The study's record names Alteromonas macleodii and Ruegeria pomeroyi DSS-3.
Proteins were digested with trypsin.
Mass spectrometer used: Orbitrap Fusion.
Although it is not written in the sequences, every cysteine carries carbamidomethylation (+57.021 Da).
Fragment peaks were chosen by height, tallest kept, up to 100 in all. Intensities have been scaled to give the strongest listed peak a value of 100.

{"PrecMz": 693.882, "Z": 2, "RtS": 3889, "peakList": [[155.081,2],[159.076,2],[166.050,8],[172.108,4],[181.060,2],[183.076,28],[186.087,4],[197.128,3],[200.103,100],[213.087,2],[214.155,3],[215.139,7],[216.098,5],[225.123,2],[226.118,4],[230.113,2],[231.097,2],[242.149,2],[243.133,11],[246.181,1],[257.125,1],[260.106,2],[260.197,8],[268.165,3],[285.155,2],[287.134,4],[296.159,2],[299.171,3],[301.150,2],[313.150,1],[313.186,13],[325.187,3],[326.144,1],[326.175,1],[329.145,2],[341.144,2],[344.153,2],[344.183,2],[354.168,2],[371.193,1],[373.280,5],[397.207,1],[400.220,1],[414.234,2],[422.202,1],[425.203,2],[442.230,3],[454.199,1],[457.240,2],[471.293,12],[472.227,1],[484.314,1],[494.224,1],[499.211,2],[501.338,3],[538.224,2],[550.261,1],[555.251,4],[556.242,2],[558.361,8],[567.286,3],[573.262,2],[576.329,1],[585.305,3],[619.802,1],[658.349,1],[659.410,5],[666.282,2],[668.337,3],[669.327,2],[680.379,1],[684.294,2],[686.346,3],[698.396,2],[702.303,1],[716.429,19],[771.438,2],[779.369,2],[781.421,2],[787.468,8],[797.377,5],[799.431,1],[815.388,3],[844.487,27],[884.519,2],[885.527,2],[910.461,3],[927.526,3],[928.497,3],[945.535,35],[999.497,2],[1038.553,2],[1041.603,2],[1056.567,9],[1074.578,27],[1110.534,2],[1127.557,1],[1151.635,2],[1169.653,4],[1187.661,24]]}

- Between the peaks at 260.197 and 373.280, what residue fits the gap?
  A difference of 113.083 is observed; it matches leucine or isoleucine (L/I), residue mass 113.084.

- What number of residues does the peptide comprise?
  Length: 14 residues.

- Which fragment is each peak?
  260.20,y2 +LK
373.28,y3 +I
501.34,y4 +Q
558.36,y5 +G
659.41,y6 +T
716.43,y7 +G
787.47,y8 +A
844.49,y9 +G
945.54,y10 +T
1074.58,y11 +E
1187.66,y12 +I
200.10,b2 +AQ
313.19,b3 +I
442.23,b4 +E
484.31,y4-NH3
414.23,y9-NH3++
927.53,y10-H2O
1056.57,y11-H2O
1169.65,y12-H2O
183.08,b2-NH3
296.16,b3-NH3
425.20,b4-NH3
1110.53,b12-NH3
172.11,a2
159.08,int. TG
186.09,int. GQ
213.09,int. ET-H2O
214.16,int. QI-CO
215.14,int. IE-CO
225.12,int. IE-H2O
230.11,int. TGA
231.10,int. ET
242.15,int. QI
243.13,int. IE
287.13,int. TGQ
299.17,int. GQI
344.18,int. IET
371.19,int. QIE
400.22,int. TGQI

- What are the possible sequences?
  AQIETGAGTGQILK
Estimated probability: 0.99
Other candidates: n/a
Further peaks fit a co-eluting peptide: SQQGVINSVPQVK/2 at m/z 692.38, with b2 216.10, y2 246.18, b3 344.15, y4 471.29, y7 771.44, y8 884.52